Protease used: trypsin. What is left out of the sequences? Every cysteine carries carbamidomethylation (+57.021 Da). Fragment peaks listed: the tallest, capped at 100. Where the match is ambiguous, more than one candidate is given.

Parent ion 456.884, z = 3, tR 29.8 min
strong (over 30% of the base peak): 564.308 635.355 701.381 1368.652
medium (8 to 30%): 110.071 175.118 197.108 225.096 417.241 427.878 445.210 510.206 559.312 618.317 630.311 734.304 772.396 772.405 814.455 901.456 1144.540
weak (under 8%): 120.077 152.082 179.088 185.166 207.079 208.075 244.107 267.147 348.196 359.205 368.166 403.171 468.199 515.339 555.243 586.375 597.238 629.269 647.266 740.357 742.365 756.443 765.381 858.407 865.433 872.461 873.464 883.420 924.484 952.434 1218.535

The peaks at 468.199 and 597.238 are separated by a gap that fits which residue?
The step is 129.039; glutamate (E) has residue mass 129.043 and matches it.

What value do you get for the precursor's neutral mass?
Neutral mass: 1367.630 Da; formula: (m/z − 1.00728) × 3.

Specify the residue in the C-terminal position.
R, that is, arginine.

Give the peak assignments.
y1 +R at 175.118, y3 +LE at 417.241, y4 +F at 564.308, y5 +A at 635.355, y6 +H at 772.405, y7 +E at 901.456, y9 +GW at 1144.540, y10+++ +H at 427.878, b2 +SH at 225.096, b4 +GW at 468.199, b5 +E at 597.238, b6 +H at 734.304, b7++ +A at 403.171, b8 +F at 952.434, y5-NH3 at 618.317, y7-H2O at 883.420, b2-H2O at 207.079, a2 at 197.108, precursor at 1368.652, GW internal at 244.107, HGWE internal at 510.206, H immonium at 110.071

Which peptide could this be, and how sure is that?
- SHGWEHAFLER [near certain]